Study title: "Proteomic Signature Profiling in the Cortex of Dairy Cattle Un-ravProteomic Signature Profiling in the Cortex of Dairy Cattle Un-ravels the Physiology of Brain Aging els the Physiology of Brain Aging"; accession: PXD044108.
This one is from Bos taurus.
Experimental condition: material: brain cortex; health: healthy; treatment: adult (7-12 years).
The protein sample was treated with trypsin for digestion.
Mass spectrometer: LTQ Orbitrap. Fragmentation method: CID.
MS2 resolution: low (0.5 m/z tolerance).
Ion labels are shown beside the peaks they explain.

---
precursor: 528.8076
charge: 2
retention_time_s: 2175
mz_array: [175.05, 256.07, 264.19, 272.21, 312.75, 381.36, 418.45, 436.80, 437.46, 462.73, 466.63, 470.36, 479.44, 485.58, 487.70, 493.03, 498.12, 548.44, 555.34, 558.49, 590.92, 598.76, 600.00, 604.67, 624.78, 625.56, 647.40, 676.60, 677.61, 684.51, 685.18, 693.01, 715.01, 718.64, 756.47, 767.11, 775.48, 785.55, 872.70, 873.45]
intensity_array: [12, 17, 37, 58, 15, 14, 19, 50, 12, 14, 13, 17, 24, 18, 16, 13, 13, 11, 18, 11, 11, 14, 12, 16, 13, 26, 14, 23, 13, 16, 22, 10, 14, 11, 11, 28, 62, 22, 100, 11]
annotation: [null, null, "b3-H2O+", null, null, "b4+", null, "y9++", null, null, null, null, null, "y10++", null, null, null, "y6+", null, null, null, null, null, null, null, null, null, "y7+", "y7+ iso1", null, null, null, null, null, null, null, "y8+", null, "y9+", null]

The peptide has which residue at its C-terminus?
K, that is, lysine.

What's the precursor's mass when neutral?
Neutral mass = 2 × (m/z − 1.00728) = 1055.601 Da.

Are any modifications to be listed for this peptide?
None to report.

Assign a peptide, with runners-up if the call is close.
#1 SPPVKGSLSGK [0.99]